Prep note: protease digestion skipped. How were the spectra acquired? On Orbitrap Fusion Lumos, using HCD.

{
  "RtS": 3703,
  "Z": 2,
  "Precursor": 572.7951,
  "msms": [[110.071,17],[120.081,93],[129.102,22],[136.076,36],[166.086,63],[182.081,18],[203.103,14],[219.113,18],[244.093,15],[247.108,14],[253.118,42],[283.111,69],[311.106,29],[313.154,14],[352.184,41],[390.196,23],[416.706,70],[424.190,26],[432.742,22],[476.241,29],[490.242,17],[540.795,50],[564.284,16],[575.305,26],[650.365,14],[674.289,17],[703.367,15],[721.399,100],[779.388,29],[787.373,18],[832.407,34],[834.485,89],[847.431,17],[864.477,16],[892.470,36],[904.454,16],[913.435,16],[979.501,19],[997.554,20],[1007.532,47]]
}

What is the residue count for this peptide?
Residues: 9.

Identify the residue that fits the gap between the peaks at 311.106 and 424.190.
Gap of 113.084 observed, consistent with residue mass 113.084 for leucine or isoleucine (L/I).

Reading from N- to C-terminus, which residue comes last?
The residue is phenylalanine (F).

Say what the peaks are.
y1 at 166.086; y2 at 253.118; y5 at 650.365; y6 at 721.399; y7 at 834.485; y8 at 997.554; b2 at 311.106; b3 at 424.190; b6 at 779.388; b6(2+) at 390.196; b7 at 892.470; b8 at 979.501; b2-CH4SO at 247.108; a2 at 283.111; a7 at 864.477; p-CH4SO(2+) at 540.795; p-NH3(2+) at 564.284; imm F at 120.081; imm Y at 136.076

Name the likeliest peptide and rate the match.
  M(+15.99)YIARQLSF (confidence 0.99)

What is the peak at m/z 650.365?
m/z 650.365 is labelled y5, which refers to the last 5 residues (RQLSF), charge 1+.